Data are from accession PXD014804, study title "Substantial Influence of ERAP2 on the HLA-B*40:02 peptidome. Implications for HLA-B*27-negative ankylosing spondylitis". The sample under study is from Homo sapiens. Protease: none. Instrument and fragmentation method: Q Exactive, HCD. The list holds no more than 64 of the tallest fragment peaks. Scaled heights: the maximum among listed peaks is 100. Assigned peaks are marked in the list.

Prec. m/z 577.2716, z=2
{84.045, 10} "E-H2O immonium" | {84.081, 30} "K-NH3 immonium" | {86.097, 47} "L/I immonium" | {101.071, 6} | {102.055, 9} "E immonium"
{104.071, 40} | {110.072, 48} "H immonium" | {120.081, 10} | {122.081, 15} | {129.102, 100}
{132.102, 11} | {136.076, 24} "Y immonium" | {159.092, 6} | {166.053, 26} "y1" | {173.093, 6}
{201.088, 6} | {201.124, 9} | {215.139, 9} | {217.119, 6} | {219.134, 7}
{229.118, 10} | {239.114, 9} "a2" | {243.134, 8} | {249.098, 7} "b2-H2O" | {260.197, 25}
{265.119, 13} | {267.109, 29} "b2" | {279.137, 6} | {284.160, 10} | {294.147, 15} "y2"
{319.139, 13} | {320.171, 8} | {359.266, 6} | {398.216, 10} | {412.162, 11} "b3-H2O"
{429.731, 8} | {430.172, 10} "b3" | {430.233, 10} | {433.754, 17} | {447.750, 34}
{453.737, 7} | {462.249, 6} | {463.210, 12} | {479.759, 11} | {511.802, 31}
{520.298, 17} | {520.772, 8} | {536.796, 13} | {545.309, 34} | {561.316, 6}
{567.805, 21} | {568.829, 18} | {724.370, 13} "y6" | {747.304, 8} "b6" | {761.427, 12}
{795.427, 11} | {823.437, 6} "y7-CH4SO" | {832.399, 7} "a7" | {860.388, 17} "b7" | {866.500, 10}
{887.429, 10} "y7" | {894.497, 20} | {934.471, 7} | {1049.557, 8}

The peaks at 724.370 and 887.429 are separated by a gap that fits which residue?
The step is 163.059; tyrosine (Y) has residue mass 163.063 and matches it.

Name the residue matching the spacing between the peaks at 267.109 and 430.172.
The gap amounts to 163.063; the matching residue is tyrosine (Y) at residue mass 163.063.

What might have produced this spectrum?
{"HEYPYGIKM[Oxidation]": "99%"}

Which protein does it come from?
Rho GTPase-activating protein 20 (ARHGAP20, Q9P2F6), residues 260 to 268.

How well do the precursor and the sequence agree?
The error is +1.1 ppm relative to the theoretical m/z of 577.2710.

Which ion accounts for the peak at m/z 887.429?
m/z 887.429 represents y7, namely the last 7 residues (YPYGIKM), charge 1+.

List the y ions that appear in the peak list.
y1, y2, y6 and y7.